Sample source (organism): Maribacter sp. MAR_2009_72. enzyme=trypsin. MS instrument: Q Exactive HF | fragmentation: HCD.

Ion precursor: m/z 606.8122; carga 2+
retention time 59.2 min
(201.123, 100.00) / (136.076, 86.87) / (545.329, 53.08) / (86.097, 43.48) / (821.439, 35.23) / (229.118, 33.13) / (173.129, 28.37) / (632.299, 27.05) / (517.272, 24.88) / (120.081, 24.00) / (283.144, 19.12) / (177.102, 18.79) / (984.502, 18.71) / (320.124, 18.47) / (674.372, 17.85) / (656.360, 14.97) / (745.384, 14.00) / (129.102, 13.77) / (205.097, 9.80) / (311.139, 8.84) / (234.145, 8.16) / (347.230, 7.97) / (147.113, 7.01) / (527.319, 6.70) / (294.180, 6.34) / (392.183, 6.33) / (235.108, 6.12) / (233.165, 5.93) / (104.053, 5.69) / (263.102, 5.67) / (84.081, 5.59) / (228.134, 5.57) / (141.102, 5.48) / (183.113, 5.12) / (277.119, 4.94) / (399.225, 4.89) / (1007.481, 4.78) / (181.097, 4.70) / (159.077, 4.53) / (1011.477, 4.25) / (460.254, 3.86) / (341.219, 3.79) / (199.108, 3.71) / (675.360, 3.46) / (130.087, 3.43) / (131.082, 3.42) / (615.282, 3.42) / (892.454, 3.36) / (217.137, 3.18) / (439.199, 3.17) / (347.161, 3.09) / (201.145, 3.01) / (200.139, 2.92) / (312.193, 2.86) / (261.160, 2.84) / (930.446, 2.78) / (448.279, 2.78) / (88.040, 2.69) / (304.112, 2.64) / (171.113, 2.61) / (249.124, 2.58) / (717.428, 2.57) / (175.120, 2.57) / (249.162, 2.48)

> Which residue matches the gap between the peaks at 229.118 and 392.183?
That is a gap of 163.065, so it matches tyrosine (Y) (residue mass 163.063).

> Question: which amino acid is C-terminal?
It is lysine (K).

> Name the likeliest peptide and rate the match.
DLYFEPTLSK, probability 99%

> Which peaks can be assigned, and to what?
| m/z | ion |
|---|---|
| 84.081 | Imm-K-NH3 |
| 86.097 | Imm-L/I |
| 88.040 | a1 |
| 120.081 | Imm-F |
| 129.102 | y1-H2O |
| 130.087 | y1-NH3 |
| 136.076 | Imm-Y |
| 147.113 | y1 |
| 171.113 | PT-CO internal |
| 181.097 | PT-H2O internal |
| 199.108 | PT internal |
| 201.123 | a2 |
| 229.118 | b2 |
| 234.145 | y2 |
| 249.124 | FE-CO internal |
| 277.119 | FE internal |
| 283.144 | YF-CO internal |
| 294.180 | PTL-H2O internal |
| 311.139 | YF internal |
| 312.193 | PTL internal |
| 347.230 | y3 |
| 392.183 | b3 |
| 399.225 | PTLS internal |
| 448.279 | y4 |
| 527.319 | y5-H2O |
| 545.329 | y5 |
| 656.360 | y6-H2O |
| 674.372 | y6 |
| 821.439 | y7 |
| 984.502 | y8 |

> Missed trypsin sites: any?
No site was missed.